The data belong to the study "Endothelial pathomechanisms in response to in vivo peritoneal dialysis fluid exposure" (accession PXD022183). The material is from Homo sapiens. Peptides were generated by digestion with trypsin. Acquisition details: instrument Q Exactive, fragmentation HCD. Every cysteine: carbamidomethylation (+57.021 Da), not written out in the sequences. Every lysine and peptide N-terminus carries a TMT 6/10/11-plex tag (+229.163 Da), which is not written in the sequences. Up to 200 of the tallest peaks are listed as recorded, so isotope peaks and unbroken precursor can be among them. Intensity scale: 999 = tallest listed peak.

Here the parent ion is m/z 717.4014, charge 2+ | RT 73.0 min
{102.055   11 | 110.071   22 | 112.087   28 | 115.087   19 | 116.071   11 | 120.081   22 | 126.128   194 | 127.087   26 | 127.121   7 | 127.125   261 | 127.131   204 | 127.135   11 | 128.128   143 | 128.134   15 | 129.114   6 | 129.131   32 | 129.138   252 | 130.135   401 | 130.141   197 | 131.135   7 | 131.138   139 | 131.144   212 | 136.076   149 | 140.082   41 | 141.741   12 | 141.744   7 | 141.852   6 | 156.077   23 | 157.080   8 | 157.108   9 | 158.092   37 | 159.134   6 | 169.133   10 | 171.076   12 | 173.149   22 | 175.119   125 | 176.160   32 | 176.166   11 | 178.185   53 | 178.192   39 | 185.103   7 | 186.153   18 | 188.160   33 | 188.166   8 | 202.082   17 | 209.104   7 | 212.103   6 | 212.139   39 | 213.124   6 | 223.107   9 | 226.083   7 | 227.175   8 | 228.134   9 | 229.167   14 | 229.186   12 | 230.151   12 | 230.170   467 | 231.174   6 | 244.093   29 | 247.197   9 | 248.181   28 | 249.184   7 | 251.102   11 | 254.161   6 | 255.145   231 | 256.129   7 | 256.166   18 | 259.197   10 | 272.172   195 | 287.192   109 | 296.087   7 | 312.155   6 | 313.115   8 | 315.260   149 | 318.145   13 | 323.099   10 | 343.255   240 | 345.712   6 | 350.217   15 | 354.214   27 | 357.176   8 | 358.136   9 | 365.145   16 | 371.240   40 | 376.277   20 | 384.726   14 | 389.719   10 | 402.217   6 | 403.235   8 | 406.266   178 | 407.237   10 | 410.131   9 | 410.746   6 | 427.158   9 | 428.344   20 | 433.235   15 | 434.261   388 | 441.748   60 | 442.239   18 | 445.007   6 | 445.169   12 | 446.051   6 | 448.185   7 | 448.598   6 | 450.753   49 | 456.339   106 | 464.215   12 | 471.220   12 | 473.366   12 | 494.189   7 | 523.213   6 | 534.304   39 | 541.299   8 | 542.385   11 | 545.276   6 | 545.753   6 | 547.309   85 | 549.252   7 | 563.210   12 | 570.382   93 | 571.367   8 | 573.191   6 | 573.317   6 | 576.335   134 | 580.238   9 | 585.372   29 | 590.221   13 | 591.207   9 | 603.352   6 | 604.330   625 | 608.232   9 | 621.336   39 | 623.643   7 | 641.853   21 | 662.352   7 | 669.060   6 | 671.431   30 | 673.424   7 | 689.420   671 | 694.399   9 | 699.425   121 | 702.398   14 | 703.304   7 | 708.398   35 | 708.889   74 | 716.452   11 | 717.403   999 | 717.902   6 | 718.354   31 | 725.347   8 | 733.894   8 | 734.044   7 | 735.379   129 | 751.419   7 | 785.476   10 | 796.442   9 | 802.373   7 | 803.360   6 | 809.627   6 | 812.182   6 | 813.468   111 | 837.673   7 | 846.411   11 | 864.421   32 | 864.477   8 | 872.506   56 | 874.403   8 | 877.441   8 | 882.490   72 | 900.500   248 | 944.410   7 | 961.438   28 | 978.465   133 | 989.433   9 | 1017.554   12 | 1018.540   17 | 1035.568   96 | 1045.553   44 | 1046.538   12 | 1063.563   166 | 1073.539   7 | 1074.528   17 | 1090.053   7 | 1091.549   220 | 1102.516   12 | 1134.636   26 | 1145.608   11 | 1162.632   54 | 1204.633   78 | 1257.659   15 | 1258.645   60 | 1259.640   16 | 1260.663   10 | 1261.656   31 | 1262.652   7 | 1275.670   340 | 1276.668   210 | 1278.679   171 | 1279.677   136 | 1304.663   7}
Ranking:
1) LLNENSYVPR [secure]
Modifications: only the fixed ones
Elemental formula: C61[13C]4H105N16[15N]O19
Calculated mass: 1432.7877 Da
Matched intensity: 59%
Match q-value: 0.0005
Source protein: Transferrin receptor protein 1 (TFRC, P02786)
Location: 146-155
Organism: Homo sapiens
Measured neutral mass: 1432.788 Da
Stretches of unproven order: none
Annotated peaks: 175.119 y1; 272.172 y2; 371.240 y3; 534.304 y4; 621.336 y5; 735.379 y6; 864.421 y7; 978.465 y8; 1091.549 y9; 343.255 b1; 456.339 b2; 570.382 b3; 699.425 b4; 813.468 b5; 900.500 b6; 1063.563 b7; 1162.632 b8; 157.108 y1-H2O; 158.092 y1-NH3; 254.161 y2-H2O; 255.145 y2-NH3; 354.214 y3-NH3; 846.411 y7-H2O; 961.438 y8-NH3; 1073.539 y9-H2O; 1074.528 y9-NH3; 796.442 b5-NH3; 882.490 b6-H2O; 1045.553 b7-H2O; 1046.538 b7-NH3; 1145.608 b8-NH3; 315.260 a1; 428.344 a2; 542.385 a3; 671.431 a4; 785.476 a5; 872.506 a6; 1035.568 a7; 1134.636 a8; 708.398 parent-H2O(2+); 708.889 parent-NH3(2+); 717.403 parent(2+); 357.176 internal LNE; 358.136 internal NEN; 365.145 internal NSY; 445.169 internal NENS; 464.215 internal NSYV; 471.220 internal LNEN; 494.189 internal ENSY; 102.055 immonium E; 112.087 immonium R-NH3; 129.114 immonium R; 136.076 immonium Y; 230.170 tag ion; 126.128 reporter; 127.121 reporter; 127.125 reporter; 127.131 reporter; 127.135 reporter; 128.128 reporter; 128.134 reporter; 129.131 reporter; 129.138 reporter; 130.135 reporter; 130.141 reporter; 131.135 reporter; 131.138 reporter; 131.144 reporter; 231.174 tag ion+i; 717.902 parent(2+)+i